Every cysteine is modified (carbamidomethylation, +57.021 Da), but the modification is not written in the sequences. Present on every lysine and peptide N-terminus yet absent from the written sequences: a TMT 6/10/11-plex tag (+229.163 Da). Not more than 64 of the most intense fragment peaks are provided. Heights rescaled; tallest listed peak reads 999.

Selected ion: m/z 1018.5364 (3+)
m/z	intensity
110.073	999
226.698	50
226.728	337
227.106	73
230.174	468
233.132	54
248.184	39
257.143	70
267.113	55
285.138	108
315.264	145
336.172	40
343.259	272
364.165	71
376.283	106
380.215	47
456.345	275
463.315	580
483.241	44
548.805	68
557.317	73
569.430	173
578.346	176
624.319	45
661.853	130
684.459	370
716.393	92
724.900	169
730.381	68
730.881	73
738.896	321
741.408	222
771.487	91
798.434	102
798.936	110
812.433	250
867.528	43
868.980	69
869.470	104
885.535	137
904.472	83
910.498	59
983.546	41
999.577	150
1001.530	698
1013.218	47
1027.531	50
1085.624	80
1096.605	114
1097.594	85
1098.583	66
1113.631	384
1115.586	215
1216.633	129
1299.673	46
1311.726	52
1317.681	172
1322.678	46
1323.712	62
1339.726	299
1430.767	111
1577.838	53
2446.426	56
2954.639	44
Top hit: IIIDSNNNPEHFLTTNPYYDSK
How sure: 99%
Not ruled out: nothing close
Mods: only the fixed ones; Calculated monoisotopic mass: 3052.5548 Da; Mass error: +10.7 ppm; Backbone bonds with an ion: 20 of 21; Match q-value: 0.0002
Interpreted peaks: imm. H 110.07 | y_6 1001.53 | y_2 463.32 | tag ion 230.17 | b_8 1113.63 | b_4 684.46 | b_11++ 738.90 | b_10 1339.73 | b_2 456.35 | b_1 343.26 | b_12++ 812.43 | y_4 741.41 | y_7 1115.59 | y_3 578.35 | b_3 569.43 | y_9 1317.68 | b_7 999.58 | a_1 315.26 | b_6 885.54 | y_8 1216.63 | b_8-NH3 1096.61 | y_10 1430.77 | int. HF 285.14 | y_1 376.28 | b_13++ 13C 869.47 | b_5 771.49 | b_8-NH3 13C 1097.59 | y_5 904.47 | a_8 1085.62 | b_11-NH3++ 13C 730.88 | int. PE 227.11 | int. PEH 364.17 | int. HF-CO 257.14 | b_13++ 868.98 | b_11-NH3++ 730.38 | b_8-NH3 13C2 1098.58 | b_14-H2O++ 910.50 | int. EH 267.11 | y_11 1577.84 | a_10 1311.73 | y_9-H2O 1299.67 | b_10-NH3 1322.68 | int. PEHFL 624.32 | b_6-H2O 867.53

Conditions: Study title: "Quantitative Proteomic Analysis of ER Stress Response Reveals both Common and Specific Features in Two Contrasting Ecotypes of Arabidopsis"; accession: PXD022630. Sample organism: Arabidopsis thaliana. Digestion was done with trypsin. Instrument: Q Exactive; fragmentation: HCD.